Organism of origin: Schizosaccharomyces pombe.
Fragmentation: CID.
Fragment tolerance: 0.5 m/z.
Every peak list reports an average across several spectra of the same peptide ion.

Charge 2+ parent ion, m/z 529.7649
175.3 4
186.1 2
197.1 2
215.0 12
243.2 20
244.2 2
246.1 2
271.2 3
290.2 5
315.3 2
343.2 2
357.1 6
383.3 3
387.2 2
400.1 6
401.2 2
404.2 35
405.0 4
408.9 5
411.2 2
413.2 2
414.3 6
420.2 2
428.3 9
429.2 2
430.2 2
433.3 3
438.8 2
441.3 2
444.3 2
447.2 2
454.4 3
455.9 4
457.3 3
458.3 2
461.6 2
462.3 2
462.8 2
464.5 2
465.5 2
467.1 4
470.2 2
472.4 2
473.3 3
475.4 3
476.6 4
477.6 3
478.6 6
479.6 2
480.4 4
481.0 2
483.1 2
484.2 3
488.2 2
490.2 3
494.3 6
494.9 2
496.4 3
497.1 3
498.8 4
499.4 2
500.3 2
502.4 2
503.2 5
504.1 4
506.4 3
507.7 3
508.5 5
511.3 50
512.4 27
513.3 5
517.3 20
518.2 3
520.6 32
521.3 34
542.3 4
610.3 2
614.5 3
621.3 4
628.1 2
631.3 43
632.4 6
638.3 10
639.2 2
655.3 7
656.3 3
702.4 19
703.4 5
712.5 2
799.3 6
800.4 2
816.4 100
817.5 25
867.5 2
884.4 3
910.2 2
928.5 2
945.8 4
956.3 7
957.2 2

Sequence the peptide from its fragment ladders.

The precursor is at m/z 529.7649, its charge is 2+, and its neutral mass is 1057.515 Da.

Beginning at water plus a proton (19.018), read the y ions from the C-terminus:
y2 290.2: +271.2 = a mass that would fit D + R
y3 404.2: +114.0 = N
y4 517.3: +113.1 = L/I
y5 631.3: +114.0 = N
y6 702.4: +71.1 = A
y7 816.4: +114.0 = N
Spacing between the final y ion and MH+: 242.1 = a mass that would fit E + L/I, or K/Q + N

Starting from a proton (1.007), the b series reads from the N-terminus:
b2 243.2: +242.2 = a mass that would fit E + L/I, or K/Q + N
b3 357.1: +113.9 = N
b4 428.3: +71.2 = A
b5 542.3: +114.0 = N
b6 655.3: +113.0 = L/I
b8 884.4: +229.1 = a mass that would fit D + N, or K/Q + T
Spacing between the final b ion and MH+ minus water: 156.1 = R

Across the two ladders, b 884.4 to the complement of y 290.2: 115.1 = D

Together the steps give <gap 242.2>NANLNDR, with each open stretch written as its mass. Each L may be isoleucine.

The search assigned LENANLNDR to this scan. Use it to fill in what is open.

LE weighs 242.127, for the gap of 242.2.
Peptide mass: 1057.515 Da (calculated).

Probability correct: 99%
Explained peaks: y7 at 816.4; y5 at 631.3; y3 at 404.2; parent-H2O²⁺ at 520.6; y7 iso1 at 817.5; b2 at 243.2; y4 at 517.3; y6 at 702.4; b6-NH3 at 638.3; b4 at 428.3; b6 at 655.3; b3 at 357.1; y5 iso1 at 632.4; y6 iso1 at 703.4; y2 at 290.2; b5 at 542.3; b6 iso1 at 656.3; b8 at 884.4; y4 iso1 at 518.2; b6-NH3 iso1 at 639.2; b4-NH3 at 411.2; b4 iso1 at 429.2